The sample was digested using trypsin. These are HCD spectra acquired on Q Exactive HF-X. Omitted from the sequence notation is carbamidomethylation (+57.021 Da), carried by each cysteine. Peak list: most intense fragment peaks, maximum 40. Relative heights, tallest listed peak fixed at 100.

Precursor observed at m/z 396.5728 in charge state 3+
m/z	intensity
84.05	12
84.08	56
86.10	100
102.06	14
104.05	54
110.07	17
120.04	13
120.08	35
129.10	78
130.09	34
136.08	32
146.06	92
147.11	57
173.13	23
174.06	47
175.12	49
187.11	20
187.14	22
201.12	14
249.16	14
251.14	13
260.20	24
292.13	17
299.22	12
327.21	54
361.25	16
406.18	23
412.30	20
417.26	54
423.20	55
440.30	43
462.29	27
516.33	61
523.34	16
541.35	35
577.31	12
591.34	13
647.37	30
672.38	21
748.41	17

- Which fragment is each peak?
  86.10  Imm-L/I
516.33  y(4)
84.08  Imm-K-NH3
327.21  b(3)
417.26  y(3)
104.05  Imm-M
175.12  y(1)
440.30  b(4)
541.35  b(5)
647.37  y(5)
672.38  b(6)
412.30  a(4)
748.41  y(6)
523.34  b(5)-H2O
299.22  a(3)

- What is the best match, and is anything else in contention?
  RGLITMVNKR [99%]

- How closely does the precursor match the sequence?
  The expected m/z is 396.5729, making the error -0.2 ppm.

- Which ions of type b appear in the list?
  b3, b4, b5 and b6.

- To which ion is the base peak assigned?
  m/z 86.10 is due to Imm-L/I, that is, the immonium ion of leucine or isoleucine.

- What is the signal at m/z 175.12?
  What appears at m/z 175.12 is y(1), namely the last residue (R), charge 1+.